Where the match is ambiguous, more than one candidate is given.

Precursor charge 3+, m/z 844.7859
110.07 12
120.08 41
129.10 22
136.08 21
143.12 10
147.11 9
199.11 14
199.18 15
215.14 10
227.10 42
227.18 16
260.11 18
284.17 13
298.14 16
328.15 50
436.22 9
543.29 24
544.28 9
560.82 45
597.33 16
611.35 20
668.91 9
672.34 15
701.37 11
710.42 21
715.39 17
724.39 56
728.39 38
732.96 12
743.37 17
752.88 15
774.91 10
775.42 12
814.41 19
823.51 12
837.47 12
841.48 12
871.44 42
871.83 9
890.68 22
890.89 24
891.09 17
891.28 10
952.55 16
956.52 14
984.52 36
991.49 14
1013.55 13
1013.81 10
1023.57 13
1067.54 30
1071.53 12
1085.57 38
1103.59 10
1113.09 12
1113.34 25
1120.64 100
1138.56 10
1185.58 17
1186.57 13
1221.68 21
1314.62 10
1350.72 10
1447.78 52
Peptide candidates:
  FPEAVQAAGLTPETPAEILALEHK (confidence 80%)
  PFEAVQAAGLTPETPAEILALEHK (confidence 20%)
The peaks leave doubt about the order of one residue pair.
Precursor neutral mass: 2531.336 Da
Peak labels, assuming the first: y(1) = 147.11, y(2) = 284.17, y(5) = 597.33, y(6) = 710.42, y(7) = 823.51, y(8) = 952.55, y(9) = 1023.57, y(10) = 1120.64, y(10)++ = 560.82, y(11) = 1221.68, y(11)++ = 611.35, y(12) = 1350.72, y(13) = 1447.78, y(13)++ = 724.39, y(14)++ = 774.91, b(5) = 544.28, b(6) = 672.34, b(7) = 743.37, b(8) = 814.41, b(9) = 871.44, b(10) = 984.52, b(11) = 1085.57, y(1)-H2O = 129.10, y(13)-H2O++ = 715.39, b(11)-H2O = 1067.54, a(10) = 956.52, int(TP) = 199.11, int(IL-CO) = 199.18, int(LT) = 215.14, int(PE) = 227.10, int(IL) = 227.18, int(PEA) = 298.14, int(TPE) = 328.15, immonium H = 110.07, immonium F = 120.08, y(14)++ isotope = 775.42

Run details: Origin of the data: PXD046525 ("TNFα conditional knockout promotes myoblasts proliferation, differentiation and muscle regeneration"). Origin (species): Mus musculus. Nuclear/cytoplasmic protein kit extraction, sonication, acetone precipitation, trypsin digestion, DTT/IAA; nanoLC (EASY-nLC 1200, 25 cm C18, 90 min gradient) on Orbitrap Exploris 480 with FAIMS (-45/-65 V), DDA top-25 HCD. Recorded for this sample: material: primary myoblasts; genotype: floxed control (Tnf flox); time: 2 days differentiation; extract: cytoplasmic protein fraction. Enzymatic digestion was performed using trypsin. Spectra from Orbitrap Exploris 480, fragmentation method HCD.